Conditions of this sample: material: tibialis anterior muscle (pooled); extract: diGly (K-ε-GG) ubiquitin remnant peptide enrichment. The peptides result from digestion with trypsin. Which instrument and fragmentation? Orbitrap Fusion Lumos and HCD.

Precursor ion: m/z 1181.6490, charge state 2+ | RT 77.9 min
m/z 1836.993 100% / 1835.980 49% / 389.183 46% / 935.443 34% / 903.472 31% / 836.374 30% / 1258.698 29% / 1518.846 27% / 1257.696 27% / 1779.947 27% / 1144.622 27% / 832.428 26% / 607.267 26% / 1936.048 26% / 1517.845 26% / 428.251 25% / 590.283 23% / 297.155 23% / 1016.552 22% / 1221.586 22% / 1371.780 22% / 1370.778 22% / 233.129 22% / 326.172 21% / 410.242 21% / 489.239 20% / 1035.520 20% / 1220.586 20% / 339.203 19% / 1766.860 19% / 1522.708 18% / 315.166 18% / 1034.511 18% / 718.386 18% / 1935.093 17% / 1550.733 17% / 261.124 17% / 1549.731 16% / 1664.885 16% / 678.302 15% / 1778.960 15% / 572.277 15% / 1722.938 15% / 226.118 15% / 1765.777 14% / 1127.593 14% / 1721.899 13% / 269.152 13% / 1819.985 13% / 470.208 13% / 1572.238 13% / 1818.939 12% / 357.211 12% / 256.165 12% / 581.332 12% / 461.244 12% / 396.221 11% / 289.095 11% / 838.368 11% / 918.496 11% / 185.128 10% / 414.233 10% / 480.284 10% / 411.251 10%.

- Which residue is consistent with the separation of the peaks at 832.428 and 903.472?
  Gap: 71.044 | Match: alanine (A) | Residue mass: 71.037

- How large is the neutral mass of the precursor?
  M = (m/z − 1.00728) × 2 = 2361.283 Da.

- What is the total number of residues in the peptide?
  A total of 23 residues.

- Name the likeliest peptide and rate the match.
  LAATAVGGGFFLLQLANHTGYIK
Est. probability: 99%

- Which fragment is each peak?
  m/z 480.284: y4
m/z 581.332: y5
m/z 718.386: y6
m/z 832.428: y7
m/z 903.472: y8
m/z 1016.552: y9
m/z 1144.622: y10
m/z 1257.696: y11
m/z 1370.778: y12
m/z 1517.845: y13
m/z 1778.960: y16
m/z 1835.980: y17
m/z 918.496: y17^2
m/z 185.128: b2
m/z 256.165: b3
m/z 357.211: b4
m/z 428.251: b5
m/z 1127.593: y10-17
m/z 1818.939: y17-17
m/z 339.203: b4-18
m/z 410.242: b5-18
m/z 315.166: internal AATA
m/z 1258.698: y11 isotope
m/z 1371.780: y12 isotope
m/z 1518.846: y13 isotope
m/z 1836.993: y17 isotope

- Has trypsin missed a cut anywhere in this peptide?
  No.

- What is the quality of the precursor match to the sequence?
  The computed m/z is 1181.6495; the error is therefore -0.4 ppm.

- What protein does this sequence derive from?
  FUN14 domain-containing protein 2 (Fundc2, Q9D6K8), residues 69 to 91; the same sequence is also encoded elsewhere (other genes: 2).

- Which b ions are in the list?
  b2, b3, b4 and b5.